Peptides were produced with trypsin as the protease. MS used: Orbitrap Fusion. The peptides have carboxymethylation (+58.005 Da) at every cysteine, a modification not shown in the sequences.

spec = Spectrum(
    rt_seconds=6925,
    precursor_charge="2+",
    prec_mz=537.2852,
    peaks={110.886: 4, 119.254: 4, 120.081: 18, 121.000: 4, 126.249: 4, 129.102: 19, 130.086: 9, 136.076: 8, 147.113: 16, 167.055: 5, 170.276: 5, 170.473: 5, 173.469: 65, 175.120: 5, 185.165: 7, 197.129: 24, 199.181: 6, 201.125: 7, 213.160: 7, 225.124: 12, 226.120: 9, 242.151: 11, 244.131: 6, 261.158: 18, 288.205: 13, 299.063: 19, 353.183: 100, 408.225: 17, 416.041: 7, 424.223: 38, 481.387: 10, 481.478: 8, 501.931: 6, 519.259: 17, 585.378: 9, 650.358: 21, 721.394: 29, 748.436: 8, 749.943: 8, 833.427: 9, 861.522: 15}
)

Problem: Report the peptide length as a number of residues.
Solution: 9 residues.

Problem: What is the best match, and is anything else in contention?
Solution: [-17.0265]-QLQAIEFNK - almost certain

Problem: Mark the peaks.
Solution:
| m/z | ion |
|---|---|
| 147.11 | y(1) |
| 261.16 | y(2) |
| 408.23 | y(3) |
| 650.36 | y(5) |
| 721.39 | y(6) |
| 225.12 | b(2) |
| 353.18 | b(3) |
| 424.22 | b(4) |
| 129.10 | y(1)-H2O |
| 130.09 | y(1)-NH3 |
| 244.13 | y(2)-NH3 |
| 519.26 | y(4)-H2O |
| 197.13 | a(2) |
| 242.15 | int LQ |
| 120.08 | imm F |

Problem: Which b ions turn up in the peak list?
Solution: b2, b3 and b4.